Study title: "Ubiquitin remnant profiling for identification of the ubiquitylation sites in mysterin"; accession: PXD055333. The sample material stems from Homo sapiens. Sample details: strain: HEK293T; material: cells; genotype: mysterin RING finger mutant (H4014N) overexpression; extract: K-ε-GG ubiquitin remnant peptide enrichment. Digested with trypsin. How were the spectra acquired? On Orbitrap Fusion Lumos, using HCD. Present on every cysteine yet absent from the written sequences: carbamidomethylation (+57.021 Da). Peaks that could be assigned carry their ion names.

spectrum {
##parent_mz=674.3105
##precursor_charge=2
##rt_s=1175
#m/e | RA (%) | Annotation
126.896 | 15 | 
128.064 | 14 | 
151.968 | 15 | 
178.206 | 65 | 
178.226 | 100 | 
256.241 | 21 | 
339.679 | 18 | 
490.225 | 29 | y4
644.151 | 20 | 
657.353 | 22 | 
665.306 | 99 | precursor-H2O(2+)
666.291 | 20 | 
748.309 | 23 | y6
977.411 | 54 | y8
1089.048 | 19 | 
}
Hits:
* QK(gg)TQEEGEER (90%)
Mods: a diglycine remnant of ubiquitin on K2 | Molecular formula: C52H86N18O24 | Precursor mass error: +0.2 ppm | Intensity explained: 39% | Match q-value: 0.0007 | Protein match: Diablo IAP-binding mitochondrial protein (DIABLO, Q9NR28) | Position in protein: 218-227 | Measured neutral mass: 1346.606 Da